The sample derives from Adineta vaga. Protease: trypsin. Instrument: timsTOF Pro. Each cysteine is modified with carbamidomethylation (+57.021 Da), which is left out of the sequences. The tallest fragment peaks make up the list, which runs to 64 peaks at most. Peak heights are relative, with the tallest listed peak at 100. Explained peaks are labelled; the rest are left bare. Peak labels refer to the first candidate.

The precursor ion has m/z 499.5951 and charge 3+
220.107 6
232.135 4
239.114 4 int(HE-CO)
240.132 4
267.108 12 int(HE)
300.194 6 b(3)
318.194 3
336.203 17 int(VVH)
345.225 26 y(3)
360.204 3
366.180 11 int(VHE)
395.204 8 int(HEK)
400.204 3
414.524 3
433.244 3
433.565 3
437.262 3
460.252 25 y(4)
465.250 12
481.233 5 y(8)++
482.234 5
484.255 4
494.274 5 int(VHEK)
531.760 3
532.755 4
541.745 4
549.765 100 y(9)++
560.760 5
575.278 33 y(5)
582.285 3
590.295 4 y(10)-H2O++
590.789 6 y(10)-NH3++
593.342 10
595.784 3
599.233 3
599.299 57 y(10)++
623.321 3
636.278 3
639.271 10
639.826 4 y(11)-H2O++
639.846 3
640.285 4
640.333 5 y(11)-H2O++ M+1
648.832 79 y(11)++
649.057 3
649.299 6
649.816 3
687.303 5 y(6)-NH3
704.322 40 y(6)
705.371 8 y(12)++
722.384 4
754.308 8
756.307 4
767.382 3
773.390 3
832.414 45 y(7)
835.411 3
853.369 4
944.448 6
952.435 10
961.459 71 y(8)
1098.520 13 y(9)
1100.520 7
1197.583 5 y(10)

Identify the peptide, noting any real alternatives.
SIVVHEKEDDLGR (prob. 0.99)

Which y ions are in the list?
y3, y4, y5, y6, y7, y8, y9, y10, y11 and y12.